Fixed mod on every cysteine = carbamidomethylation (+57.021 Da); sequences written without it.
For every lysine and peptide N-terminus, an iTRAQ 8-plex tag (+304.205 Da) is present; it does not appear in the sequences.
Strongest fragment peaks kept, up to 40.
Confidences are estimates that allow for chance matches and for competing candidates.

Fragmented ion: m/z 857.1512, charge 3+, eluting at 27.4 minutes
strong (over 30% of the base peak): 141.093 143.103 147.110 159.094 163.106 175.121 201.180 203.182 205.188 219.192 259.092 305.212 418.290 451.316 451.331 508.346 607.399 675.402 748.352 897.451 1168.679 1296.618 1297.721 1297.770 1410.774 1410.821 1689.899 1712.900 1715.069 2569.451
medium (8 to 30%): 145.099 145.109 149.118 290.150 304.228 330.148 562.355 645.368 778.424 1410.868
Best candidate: GSITDRIEISAQNSWVGK (0.90)
Mods: only the fixed ones
Calculated mass: 2568.4121 Da
Backbone bonds with an ion: 7 of 17
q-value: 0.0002
Observed mass: 2568.432 Da
Annotation: Imm-W 159.094, intact tag 305.212, y1+ 451.316, y2+ 508.346, b3+ 562.355, y3+ 607.399, b9++ 645.368, b5+ 778.424, b13+ 1689.899

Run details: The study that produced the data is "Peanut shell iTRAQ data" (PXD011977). Sample organism: Arachis hypogaea. Protein cleavage by trypsin. Source instrument: TripleTOF 5600.